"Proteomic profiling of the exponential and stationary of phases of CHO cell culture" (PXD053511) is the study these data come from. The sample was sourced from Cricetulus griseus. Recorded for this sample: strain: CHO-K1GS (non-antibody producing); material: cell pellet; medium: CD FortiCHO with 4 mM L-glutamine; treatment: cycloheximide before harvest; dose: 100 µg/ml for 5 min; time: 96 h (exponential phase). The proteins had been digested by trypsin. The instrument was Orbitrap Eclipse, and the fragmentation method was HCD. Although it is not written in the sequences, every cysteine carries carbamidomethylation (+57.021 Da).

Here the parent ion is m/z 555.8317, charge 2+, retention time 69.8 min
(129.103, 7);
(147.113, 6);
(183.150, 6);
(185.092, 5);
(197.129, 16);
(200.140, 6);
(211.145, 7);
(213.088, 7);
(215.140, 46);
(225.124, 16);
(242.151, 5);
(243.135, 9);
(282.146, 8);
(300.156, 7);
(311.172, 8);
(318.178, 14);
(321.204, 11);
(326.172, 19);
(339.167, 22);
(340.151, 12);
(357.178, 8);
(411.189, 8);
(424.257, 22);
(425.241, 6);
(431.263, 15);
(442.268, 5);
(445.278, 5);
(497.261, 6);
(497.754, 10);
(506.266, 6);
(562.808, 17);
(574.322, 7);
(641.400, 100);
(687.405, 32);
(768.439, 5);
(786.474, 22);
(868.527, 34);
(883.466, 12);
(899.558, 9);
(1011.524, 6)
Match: ELGGIPIIGNK
Probability correct: 0.99
Modifications: none | Theoretical neutral mass: 1109.6445 Da | Mass error: +3.9 ppm | Matched intensity: 55% | Order taken from the database: E1-L2, P6-I7, G9-N10
Annotation: 129.103 is y1-H2O, 147.113 is y1, 183.150 is internal-IP-CO, 211.145 is internal-IP, 215.140 is a2, 225.124 is b2-H2O, 243.135 is b2, 282.146 is b3-H2O, 300.156 is b3, 318.178 is y3, 321.204 is y6 2+, 339.167 is b4-H2O, 357.178 is b4, 431.263 is y4, 641.400 is y6, 868.527 is y9
Further peaks fit a co-eluting peptide: DPLVIELGQK/2 at m/z 556.32, with 213.088 is b2, 326.172 is b3, 425.241 is b4, 445.278 is y4, 574.322 is y5, 687.405 is y6, 786.474 is y7, 899.558 is y8